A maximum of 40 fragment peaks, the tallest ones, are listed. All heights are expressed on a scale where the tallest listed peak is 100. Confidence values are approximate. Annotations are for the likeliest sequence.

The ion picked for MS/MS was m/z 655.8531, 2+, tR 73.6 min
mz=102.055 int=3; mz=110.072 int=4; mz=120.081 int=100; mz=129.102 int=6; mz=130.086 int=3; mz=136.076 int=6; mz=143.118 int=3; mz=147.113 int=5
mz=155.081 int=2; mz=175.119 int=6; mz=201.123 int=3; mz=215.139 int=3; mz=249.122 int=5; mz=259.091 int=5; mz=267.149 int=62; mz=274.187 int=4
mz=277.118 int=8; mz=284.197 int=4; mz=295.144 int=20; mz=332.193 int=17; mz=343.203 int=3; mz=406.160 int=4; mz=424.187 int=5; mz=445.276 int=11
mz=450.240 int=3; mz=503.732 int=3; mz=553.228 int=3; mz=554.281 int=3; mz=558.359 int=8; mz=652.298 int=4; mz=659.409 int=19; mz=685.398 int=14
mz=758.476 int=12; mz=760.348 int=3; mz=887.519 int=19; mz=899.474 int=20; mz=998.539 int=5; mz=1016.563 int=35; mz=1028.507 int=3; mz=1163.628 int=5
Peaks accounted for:
147.113 y1 +K
332.193 y3 +GQ
445.276 y4 +L
558.359 y5 +L
659.409 y6 +T
758.476 y7 +V
887.519 y8 +E
1016.563 y9 +E
1163.628 y10 +F
295.144 b2 +FF
424.187 b3 +E
553.228 b4 +E
652.298 b5 +V
129.102 y1-H2O
130.086 y1-NH3
267.149 a2
201.123 int. VT
215.139 int. TL
249.122 int. FE-CO
259.091 int. EE
277.118 int. FE
284.197 int. LLG
406.160 int. FEE
102.055 Imm-E
120.081 Imm-F
Potential peptides:
  FFEEVTLLGQK (confidence 0.99)
Modified residues: none | Molecular formula: C62H95N13O18 | Calculated monoisotopic mass: 1309.6918 Da | Error: -0.1 ppm | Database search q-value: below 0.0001 | Species: Paracoccus denitrificans | Neutral mass: 1309.692 Da | Stretches of unproven order: G9-Q10

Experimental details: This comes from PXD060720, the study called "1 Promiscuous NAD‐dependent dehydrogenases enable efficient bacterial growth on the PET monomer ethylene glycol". Source organism: Paracoccus denitrificans SD1. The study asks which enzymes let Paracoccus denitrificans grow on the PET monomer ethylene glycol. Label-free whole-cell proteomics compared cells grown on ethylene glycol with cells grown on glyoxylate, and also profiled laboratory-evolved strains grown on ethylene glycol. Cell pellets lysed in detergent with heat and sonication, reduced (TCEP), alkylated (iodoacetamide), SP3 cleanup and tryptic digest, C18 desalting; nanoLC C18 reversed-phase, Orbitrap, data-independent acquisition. Experimental condition: material: cells. The proteins were cleaved with trypsin. Instrument used: Orbitrap Exploris 480. Fragmentation used: HCD.